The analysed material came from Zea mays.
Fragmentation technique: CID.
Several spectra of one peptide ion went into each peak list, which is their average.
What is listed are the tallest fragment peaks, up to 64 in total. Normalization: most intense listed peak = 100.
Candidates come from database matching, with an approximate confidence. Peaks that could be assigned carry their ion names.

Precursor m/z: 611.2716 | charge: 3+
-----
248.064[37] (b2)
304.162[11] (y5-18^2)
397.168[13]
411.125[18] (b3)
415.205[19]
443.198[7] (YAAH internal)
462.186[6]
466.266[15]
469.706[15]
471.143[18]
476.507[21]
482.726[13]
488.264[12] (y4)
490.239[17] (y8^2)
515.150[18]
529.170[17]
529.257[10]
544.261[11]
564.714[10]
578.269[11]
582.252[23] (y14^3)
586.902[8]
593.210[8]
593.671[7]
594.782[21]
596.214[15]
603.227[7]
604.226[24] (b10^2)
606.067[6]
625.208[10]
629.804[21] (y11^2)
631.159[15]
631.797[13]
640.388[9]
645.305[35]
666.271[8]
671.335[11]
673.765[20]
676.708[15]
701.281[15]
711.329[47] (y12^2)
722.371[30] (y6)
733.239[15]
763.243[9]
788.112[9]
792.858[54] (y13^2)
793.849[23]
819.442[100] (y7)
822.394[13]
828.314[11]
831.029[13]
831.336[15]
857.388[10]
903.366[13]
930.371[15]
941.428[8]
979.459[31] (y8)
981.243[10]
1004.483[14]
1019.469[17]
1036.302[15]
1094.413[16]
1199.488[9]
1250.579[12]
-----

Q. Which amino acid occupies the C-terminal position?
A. Arginine (R)

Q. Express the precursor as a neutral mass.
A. Computed: 1830.793 Da. Method: (m/z − 1.00728) × 3.

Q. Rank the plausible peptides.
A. {"SC(+57.02)YYAAHC(+57.02)PPHVVDR": 0.99}